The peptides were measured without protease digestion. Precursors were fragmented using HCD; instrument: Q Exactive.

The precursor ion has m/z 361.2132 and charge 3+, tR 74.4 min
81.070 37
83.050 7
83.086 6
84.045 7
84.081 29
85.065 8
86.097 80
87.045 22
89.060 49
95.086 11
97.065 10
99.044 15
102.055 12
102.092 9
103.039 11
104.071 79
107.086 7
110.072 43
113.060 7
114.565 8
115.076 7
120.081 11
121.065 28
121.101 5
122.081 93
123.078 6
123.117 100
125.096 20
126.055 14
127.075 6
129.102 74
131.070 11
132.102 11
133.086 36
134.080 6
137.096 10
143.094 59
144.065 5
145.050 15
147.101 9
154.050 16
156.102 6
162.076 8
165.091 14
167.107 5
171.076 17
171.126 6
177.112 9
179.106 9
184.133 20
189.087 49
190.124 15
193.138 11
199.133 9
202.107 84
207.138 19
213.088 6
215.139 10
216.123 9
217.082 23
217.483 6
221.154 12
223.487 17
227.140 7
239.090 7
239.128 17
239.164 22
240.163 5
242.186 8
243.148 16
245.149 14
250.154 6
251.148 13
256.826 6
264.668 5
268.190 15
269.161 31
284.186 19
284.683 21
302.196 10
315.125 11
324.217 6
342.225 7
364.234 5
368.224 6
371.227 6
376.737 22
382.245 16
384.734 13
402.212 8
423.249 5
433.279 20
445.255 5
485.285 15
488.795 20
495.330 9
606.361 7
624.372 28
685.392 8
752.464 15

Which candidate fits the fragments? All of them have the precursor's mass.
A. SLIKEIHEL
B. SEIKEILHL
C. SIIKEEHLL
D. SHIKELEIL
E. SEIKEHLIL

It's B: SEIKEILHL. The counts of b and y ions that match are 1 for A, 9 for B, 2 for C, 1 for D and 7 for E.

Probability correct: 99%
Assigned peaks: 84.045: immonium E-H2O, 84.081: immonium K-NH3, 86.097: immonium L/I, 102.055: immonium E, 110.072: immonium H, 132.102: y(1), 189.087: a(2), 217.082: b(2), 251.148: y(2)-H2O, 269.161: y(2), 364.234: y(3)-H2O, 368.224: y(6)-NH3 2+, 371.227: int(EIK), 376.737: y(6) 2+, 382.245: y(3), 433.279: y(7) 2+, 488.795: y(8)-H2O 2+, 495.330: y(4), 606.361: y(5)-H2O, 624.372: y(5), 752.464: y(6)